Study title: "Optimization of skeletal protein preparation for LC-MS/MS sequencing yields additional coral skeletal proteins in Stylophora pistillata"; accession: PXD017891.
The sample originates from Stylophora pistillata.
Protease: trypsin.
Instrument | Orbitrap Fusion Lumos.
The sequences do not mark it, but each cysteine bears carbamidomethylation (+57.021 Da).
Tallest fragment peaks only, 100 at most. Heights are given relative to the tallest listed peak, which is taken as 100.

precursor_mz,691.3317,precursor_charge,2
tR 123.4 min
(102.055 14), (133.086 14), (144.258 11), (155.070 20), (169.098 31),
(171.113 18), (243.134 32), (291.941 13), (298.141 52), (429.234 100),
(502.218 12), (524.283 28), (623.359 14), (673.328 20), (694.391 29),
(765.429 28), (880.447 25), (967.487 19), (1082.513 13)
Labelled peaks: 694.39 y6+, 765.43 y7+, 524.28 y4+, 880.45 y8+, 967.49 y9+, 171.11 b2+, 623.36 y5+, 102.06 immonium E, 1082.51 y10+, 502.22 b5+
Proposed peptide: LGEDSDAAVFTTR (0.99)
PTMs: none | Calculated mass: 1380.6521 Da | Matched intensity: 41% | Backbone bonds with an ion: 8 of 12 | From protein: Hephaestin (HEPH, A0A2B4SD74) | Protein positions: 56-68 | Taxon: Stylophora pistillata